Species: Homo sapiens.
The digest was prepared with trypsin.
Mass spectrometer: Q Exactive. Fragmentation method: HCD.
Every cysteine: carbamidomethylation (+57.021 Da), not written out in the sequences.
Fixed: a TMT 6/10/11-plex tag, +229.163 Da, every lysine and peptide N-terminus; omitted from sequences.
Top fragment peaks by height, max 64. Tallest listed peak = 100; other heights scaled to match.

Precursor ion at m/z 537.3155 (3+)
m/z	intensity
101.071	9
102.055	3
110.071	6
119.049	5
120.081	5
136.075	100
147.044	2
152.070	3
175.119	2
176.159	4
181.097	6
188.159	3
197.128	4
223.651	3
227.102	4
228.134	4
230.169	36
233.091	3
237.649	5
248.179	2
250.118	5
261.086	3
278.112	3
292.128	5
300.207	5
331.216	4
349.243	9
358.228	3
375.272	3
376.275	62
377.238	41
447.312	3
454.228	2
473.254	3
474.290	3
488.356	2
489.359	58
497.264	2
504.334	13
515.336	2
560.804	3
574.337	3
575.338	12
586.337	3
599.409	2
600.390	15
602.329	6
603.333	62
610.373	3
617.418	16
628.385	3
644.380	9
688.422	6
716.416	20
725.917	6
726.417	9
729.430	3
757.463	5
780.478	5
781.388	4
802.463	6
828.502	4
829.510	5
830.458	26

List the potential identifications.
1) FPELNYQLK | 0.99

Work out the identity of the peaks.
136.075 [Imm-Y], 603.333 [b(3)], 376.275 [y(1)], 489.359 [y(2)], 377.238 [b(1)], 230.169 [cleaved tag], 830.458 [b(5)], 716.416 [b(4)], 617.418 [y(3)], 600.390 [y(3)-NH3], 575.338 [a(3)], 101.071 [Imm-Q], 349.243 [a(1)], 688.422 [a(4)], 802.463 [a(5)], 780.478 [y(4)], 120.081 [Imm-F], 292.128 [YQ internal], 250.118 [NY-CO internal], 227.102 [PE internal], 228.134 [LN internal], 474.290 [b(2)], 102.055 [Imm-E], 278.112 [NY internal], 599.409 [y(3)-H2O], 454.228 [PELN internal]

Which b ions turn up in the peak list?
b1, b2, b3, b4 and b5.

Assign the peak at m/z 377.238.
You are looking at b(1) at m/z 377.238, which corresponds to the first residue (F), charge 1+.

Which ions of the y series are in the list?
y1, y2, y3 and y4.

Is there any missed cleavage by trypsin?
Count: 0.